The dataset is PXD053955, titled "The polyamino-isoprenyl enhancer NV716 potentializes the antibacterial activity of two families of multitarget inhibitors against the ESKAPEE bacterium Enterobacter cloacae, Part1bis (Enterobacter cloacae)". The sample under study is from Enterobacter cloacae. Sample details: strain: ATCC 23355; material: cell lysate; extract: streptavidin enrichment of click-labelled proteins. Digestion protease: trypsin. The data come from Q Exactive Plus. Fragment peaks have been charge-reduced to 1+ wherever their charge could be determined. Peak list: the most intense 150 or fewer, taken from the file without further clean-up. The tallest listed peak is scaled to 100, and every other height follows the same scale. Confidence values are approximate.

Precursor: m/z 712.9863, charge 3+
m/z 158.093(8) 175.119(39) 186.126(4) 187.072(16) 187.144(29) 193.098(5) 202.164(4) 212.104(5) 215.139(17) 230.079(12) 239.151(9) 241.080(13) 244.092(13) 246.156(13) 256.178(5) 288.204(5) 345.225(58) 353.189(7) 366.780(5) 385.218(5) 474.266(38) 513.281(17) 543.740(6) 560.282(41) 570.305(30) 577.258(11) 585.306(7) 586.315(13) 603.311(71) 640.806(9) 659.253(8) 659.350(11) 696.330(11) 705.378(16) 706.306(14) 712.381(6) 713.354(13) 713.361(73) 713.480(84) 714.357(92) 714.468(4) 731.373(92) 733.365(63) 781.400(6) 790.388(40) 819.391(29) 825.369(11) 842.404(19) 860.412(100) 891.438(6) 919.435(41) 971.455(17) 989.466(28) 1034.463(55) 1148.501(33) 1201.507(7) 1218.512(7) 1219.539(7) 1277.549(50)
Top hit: VREQGYGEDNEEQEEGLR [very strong, 99%]
Modifications: none
Error: +0.7 ppm
Bond coverage: 16 of 17
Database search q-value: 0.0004
Annotated peaks: 175.119 -> y1, 288.204 -> y2, 345.225 -> y3, 474.266 -> y4, 603.311 -> y5, 731.373 -> y6, 860.412 -> y7, 989.466 -> y8, 1218.512 -> y10, 256.178 -> b2, 385.218 -> b3, 513.281 -> b4, 570.305 -> b5, 733.365 -> b6, 790.388 -> b7, 919.435 -> b8, 1034.463 -> b9, 1148.501 -> b10, 1277.549 -> b11, 158.093 -> y1-NH3, 585.306 -> y5-H2O, 842.404 -> y7-H2O, 971.455 -> y8-H2O, 543.740 -> y9-NH3^2, 1201.507 -> y10-NH3, 239.151 -> b2-NH3, 891.438 -> a8, 187.072 -> internal GE, 230.079 -> internal DN, 244.092 -> internal NE